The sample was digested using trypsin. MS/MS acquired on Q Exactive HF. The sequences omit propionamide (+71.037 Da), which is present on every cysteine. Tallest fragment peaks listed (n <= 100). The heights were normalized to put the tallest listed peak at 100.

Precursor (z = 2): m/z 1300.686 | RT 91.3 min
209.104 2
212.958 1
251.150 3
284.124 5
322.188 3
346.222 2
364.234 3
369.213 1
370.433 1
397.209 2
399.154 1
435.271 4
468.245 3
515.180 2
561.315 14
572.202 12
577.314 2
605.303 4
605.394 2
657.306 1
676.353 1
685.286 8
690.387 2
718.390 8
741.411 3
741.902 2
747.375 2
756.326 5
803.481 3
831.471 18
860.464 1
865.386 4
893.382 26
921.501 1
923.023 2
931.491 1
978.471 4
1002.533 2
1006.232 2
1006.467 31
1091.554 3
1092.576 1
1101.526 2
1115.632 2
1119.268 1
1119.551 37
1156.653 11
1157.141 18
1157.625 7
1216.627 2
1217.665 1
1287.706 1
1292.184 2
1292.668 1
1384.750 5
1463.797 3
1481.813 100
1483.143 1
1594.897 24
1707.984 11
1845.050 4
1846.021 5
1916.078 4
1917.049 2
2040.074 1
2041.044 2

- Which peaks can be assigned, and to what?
  561.32 (y4), 747.38 (y6), 860.46 (y7), 931.49 (y8), 1002.53 (y9), 1115.63 (y10), 1287.71 (y12), 1384.75 (y13), 1481.81 (y14), 741.41 (y14++), 1594.90 (y15), 1707.98 (y16), 1845.05 (y17), 923.02 (y17++), 1916.08 (y18), 1156.65 (y22++), 515.18 (b4), 572.20 (b5), 685.29 (b6), 756.33 (b7), 893.38 (b8), 1006.47 (b9), 1119.55 (b10), 1463.80 (y14-H2O), 865.39 (a8), 978.47 (a9), 1091.55 (a10), 209.10 (internal AH), 251.15 (internal HL), 284.12 (internal PEG), 322.19 (internal LAH), 364.23 (internal HLL), 397.21 (internal PEGL), 399.15 (internal DPEG), 435.27 (internal LAHL), 468.25 (internal PEGLA), 605.30 (internal PEGLAH)

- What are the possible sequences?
  1. (+42.01)-MDPEGLAHLLPPATLAALADSWLR [99%]

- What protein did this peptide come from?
  Nicotinate-nucleotide pyrophosphorylase [carboxylating] (QPRT, Q3T063), residues 1 to 24.

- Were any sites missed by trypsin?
  No missed cleavages.

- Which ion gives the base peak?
  That peak, m/z 1481.813, is y14: the last 14 residues (PPATLAALADSWLR), charge 1+.